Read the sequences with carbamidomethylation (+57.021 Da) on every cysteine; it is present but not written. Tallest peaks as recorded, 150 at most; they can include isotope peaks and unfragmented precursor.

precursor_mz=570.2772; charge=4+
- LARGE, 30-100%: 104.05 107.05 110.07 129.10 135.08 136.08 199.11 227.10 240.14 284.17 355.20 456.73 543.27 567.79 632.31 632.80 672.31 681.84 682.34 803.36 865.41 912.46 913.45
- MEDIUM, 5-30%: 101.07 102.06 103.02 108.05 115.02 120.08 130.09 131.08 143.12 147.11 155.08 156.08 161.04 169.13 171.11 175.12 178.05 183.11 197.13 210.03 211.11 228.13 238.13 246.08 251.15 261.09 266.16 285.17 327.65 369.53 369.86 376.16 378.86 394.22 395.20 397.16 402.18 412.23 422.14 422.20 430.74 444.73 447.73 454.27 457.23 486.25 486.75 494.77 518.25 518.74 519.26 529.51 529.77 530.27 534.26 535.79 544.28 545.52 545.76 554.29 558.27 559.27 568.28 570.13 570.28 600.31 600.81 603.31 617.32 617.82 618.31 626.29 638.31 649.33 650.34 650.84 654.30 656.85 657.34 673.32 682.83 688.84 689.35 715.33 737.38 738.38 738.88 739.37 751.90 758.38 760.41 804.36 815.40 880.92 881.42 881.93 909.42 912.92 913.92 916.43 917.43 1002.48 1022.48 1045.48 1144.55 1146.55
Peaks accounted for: 147.11 -> y(1) +K; 284.17 -> y(2) +H; 412.23 -> y(3) +Q; 543.27 -> y(4) +M; 672.31 -> y(5) +E; 803.36 -> y(6) +M; 402.18 -> y(6)++; 916.43 -> y(7) +I; 1045.48 -> y(8) +E; 1144.55 -> y(9) +V; 912.92 -> y(15)++; 545.52 -> y(18)++++ +PEK; 197.13 -> b(2) +VP; 454.27 -> b(4) +EK; 737.38 -> b(7) +PAD; 567.79 -> b(10)++ +LHM[Oxidation]; 378.86 -> b(10)+++; 617.32 -> b(11)++ +V; 681.84 -> b(12)++ +E; 129.10 -> y(1)-H2O; 130.09 -> y(1)-NH3; 266.16 -> y(2)-H2O; 394.22 -> y(3)-H2O; 395.20 -> y(3)-NH3; 654.30 -> y(5)-H2O; 327.65 -> y(5)-H2O++; 880.92 -> y(15)-CH4SO++; 169.13 -> a(2); 570.28 -> precursor++++; 355.20 -> int(PEK); 397.16 -> int(MQH); 638.31 -> int(PEKPAD); 101.07 -> imm Q; 102.06 -> imm E; 104.05 -> imm M; 110.07 -> imm H; 285.17 -> y(2) M+1; 545.76 -> y(18)++++ M+1; 568.28 -> b(10)++ M+1; 617.82 -> b(11)++ M+1; 673.32 -> y(5) M+1; 682.34 -> b(12)++ M+1; 738.38 -> b(7) M+1; 804.36 -> y(6) M+1; 881.42 -> y(15)-CH4SO++ M+1; 881.93 -> y(15)-CH4SO++ M+2; 917.43 -> y(7) M+1
Proposed sequence: VPEKPADLHM[Oxidation]VEIMEMQHK [high, 90%]
Elemental formula: C98H160N26O30S3 | Mass error: -7.0 ppm | Intensity explained: 45% | Bonds covered: 13 of 18 | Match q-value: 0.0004 | Neutral mass: 2277.080 Da
Another precursor seems to contribute: LNPGTVGYYR (2+), giving 175.12 -> y(1); 228.13 -> b(2); 558.27 -> y(4); 657.34 -> y(5); 758.38 -> y(6); 815.40 -> y(7); 912.46 -> y(8)

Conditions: Digestion of the proteins employed trypsin. Run on Q Exactive, fragmented with HCD.